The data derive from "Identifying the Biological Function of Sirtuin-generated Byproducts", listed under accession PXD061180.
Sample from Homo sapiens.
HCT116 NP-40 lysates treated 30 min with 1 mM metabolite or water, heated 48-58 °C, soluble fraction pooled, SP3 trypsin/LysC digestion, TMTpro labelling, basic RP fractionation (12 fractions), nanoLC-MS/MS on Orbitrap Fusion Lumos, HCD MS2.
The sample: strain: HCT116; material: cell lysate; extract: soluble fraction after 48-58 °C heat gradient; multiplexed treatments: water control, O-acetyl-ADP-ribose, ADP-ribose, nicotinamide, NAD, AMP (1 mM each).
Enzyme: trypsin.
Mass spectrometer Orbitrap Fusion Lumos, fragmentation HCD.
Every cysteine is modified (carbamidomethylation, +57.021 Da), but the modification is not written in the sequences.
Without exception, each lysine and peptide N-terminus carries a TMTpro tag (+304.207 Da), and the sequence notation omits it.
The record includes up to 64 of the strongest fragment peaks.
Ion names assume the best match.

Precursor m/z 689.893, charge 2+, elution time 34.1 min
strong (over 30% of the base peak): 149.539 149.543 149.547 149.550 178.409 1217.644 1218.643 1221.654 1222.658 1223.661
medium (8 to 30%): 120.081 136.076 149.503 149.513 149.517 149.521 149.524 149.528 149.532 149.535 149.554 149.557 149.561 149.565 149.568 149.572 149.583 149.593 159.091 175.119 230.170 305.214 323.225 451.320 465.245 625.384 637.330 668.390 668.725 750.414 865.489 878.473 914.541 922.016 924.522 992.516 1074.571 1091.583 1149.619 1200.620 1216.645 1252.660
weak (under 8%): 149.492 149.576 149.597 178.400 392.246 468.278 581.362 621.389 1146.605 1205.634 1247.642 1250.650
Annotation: y1 = 175.12; y8 = 914.54; b1 = 465.25; b3 = 637.33; b4 = 750.41; b5 = 878.47; b6 = 992.52; b7 = 1091.58; whole tag = 305.21
Possible identities:
  CATLQNVLR (prob. 0.90)
Mods: only the fixed ones; Chemical formula: C52[13C]7H104N16[15N]2O17S; Theoretical neutral mass: 1377.7723 Da; Cleavage: one end was not made by the enzyme